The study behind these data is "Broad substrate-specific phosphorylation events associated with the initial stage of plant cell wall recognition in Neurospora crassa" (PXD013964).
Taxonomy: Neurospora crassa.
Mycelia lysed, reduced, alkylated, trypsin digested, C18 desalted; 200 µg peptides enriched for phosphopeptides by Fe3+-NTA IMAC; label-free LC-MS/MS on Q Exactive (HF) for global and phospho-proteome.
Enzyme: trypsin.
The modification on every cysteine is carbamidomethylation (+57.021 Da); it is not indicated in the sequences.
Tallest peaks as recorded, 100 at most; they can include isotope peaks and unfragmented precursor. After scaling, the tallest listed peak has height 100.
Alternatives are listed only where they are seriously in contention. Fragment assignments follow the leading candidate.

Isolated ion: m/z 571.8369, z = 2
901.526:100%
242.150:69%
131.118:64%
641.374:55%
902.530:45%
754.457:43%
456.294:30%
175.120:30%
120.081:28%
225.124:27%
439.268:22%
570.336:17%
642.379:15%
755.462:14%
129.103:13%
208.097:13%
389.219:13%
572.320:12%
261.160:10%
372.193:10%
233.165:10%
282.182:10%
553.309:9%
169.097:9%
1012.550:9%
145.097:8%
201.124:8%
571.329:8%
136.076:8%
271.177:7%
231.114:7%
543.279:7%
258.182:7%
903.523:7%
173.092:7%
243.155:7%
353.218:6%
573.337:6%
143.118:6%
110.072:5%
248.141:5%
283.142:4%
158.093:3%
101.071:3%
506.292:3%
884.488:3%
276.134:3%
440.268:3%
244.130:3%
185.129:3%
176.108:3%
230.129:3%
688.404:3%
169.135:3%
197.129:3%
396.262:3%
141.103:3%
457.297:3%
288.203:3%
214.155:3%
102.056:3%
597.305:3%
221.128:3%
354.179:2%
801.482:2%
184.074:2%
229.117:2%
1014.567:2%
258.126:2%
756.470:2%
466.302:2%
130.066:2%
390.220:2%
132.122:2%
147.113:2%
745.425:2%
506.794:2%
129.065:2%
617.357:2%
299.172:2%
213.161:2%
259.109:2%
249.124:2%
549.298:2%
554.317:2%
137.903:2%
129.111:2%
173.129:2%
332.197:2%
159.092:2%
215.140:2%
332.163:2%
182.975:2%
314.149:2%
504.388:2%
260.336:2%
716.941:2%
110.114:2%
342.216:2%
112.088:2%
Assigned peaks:
  175.120 y1 +R
  288.203 y2 +L
  456.294 y4 +PA
  641.374 y6 +AN
  754.457 y7 +L
  901.526 y8 +F
  242.150 b2 +LQ
  389.219 b3 +F
  158.093 y1-NH3
  271.177 y2-NH3
  342.216 y3-NH3
  439.268 y4-NH3
  553.309 y5-NH3
  1012.550 y9-NH3
  225.124 b2-NH3
  372.193 b3-NH3
  214.155 a2
  141.103 int. PA-CO
  169.097 int. PA
  185.129 int. LA
  233.165 int. FL-CO
  248.141 int. QF-CO
  261.160 int. FL
  276.134 int. QF
  282.182 int. PAL
  283.142 int. ANP
  299.172 int. LAN
  332.197 int. FLA
  354.179 int. ANPA
  101.071 Imm-Q
  112.088 Imm-R-NH3
  120.081 Imm-F
  243.155 b2 isotope
  390.220 b3 isotope
  440.268 y4-NH3 isotope
  457.297 y4 isotope
  554.317 y5-NH3 isotope
  642.379 y6 isotope
  755.462 y7 isotope
  756.470 y7 2nd isotope
  902.530 y8 isotope
Rank 1: LQFLANPALR (99%)
Mods: none; Molecular formula: C53H87N15O13; Calculated mass: 1141.6608 Da; Matched intensity: 67%; Bonds covered: 6 of 9; Species: Neurospora crassa; Order taken from the database: L1-Q2, A5-N6, P7-A8